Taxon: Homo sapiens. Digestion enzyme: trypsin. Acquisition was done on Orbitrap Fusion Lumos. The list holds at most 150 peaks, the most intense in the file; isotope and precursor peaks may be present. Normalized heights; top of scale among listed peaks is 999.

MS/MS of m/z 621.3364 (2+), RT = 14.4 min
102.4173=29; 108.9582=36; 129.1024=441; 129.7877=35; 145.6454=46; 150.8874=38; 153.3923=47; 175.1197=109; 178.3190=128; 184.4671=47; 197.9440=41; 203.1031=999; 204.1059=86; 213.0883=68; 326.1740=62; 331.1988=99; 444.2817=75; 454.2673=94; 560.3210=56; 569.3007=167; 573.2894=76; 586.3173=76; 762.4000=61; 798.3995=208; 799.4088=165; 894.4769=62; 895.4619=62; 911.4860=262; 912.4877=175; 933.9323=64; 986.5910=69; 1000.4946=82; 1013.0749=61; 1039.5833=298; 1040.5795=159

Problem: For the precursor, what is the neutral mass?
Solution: 1240.658 Da, where the mass equals 2 times (m/z − 1.00728).

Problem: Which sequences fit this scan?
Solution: KLETNPDIKPS (good, 90%)

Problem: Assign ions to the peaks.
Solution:
y2: 203.1031
b9: 1039.5833
b8: 911.4860
b7: 798.3995
b8 13C: 912.4877
b7 13C: 799.4088
b9 13C: 1040.5795
y3: 331.1988
b4-H2O: 454.2673
y2 13C: 204.1059
y9: 1000.4946
b5: 586.3173
y4: 444.2817
internal PD: 213.0883
internal PDI: 326.1740

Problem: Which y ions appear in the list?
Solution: y2, y3, y4 and y9.

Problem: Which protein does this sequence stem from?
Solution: Guanine nucleotide-binding protein-like 3 (GNL3, Q9BVP2), residues 91 to 101.